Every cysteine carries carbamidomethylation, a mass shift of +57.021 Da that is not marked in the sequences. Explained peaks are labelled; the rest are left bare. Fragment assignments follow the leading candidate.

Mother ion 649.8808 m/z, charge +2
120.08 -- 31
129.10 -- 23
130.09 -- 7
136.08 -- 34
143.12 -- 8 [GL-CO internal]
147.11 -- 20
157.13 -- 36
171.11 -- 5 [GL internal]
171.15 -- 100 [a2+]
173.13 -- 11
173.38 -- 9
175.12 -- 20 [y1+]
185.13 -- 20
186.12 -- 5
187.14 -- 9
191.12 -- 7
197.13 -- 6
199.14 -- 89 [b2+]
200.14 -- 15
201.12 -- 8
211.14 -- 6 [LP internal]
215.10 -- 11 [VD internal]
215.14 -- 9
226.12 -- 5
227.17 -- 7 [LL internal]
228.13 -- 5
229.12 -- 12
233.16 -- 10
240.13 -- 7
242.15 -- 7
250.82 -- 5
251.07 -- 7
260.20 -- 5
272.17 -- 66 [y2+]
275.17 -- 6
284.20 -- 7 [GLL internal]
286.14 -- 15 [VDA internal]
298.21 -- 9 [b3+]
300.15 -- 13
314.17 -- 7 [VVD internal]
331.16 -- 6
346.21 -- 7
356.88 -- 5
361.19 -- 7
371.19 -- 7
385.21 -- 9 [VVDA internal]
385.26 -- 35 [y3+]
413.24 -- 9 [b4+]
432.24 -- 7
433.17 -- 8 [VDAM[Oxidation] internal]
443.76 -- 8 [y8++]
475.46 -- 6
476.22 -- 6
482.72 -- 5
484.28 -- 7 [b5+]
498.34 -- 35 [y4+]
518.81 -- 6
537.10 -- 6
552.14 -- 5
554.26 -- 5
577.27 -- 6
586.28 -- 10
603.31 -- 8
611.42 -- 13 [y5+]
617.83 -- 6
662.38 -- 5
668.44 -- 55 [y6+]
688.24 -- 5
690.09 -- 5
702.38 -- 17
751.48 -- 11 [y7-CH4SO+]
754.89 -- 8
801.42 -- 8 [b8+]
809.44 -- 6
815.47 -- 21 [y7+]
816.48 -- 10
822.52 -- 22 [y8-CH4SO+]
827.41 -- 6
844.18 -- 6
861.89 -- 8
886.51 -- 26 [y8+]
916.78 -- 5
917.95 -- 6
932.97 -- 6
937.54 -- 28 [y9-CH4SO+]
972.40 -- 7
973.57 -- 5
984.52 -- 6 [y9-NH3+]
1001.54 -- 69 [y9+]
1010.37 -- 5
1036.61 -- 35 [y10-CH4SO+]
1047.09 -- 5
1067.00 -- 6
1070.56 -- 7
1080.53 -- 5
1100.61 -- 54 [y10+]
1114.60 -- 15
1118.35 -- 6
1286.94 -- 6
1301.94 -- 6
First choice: VVVDAM[Oxidation]GLLLPR, probability 99%
Mods: oxidation on M6; Chemical formula: C58H103N15O16S; Theoretical neutral mass: 1297.7428 Da; Matched intensity: 57%; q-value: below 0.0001; Measured neutral mass: 1297.747 Da; Residues whose order the peaks leave open: none

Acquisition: Label-free metaproteomics of stool microbes from healthy volunteers and ulcerative colitis patients, run in parallel with 16S rRNA sequencing, to find proteins differing between the groups. A subset of samples was also enriched with a biotinylated fluorophosphonate probe to profile active serine hydrolases. The sample: organism: human gut microbiota; material: fecal microbes (stool). Cleaved with trypsin. How were the spectra acquired? On Orbitrap Fusion, using HCD.